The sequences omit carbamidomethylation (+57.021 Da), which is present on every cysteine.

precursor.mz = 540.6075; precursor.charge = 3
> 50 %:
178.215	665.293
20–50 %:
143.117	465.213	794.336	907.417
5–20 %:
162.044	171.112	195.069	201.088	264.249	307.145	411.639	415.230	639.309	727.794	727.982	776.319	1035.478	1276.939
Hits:
- GLTAK(gg)QLEAETGCK (firm, 99%)
Modifications: a diglycine remnant of ubiquitin on K5
Chemical formula: C66H114N20O25S
Precursor mass error: +1.4 ppm
Cleavages seen: 8 of 13
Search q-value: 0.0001
Precursor neutral mass: 1618.801 Da
Peaks accounted for: 143.12: a_2+ | 171.11: b_2+ | 201.09: int(EA) | 307.15: y_2+ | 415.23: int(TAK(gg)) | 465.21: y_4+ | 639.31: y_10++ | 665.29: y_6+ | 776.32: y_7-H2O+ | 794.34: y_7+ | 907.42: y_8+ | 1035.48: y_9+

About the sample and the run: Organism of origin: Homo sapiens. Experimental condition: strain: HEK293T; material: cells; genotype: mysterin RING finger and RZ finger mutant (H4014N/H4509A) overexpression; extract: K-ε-GG ubiquitin remnant peptide enrichment. Protein digestion was performed with trypsin. The spectra come from Orbitrap Fusion Lumos, and fragmentation was by HCD.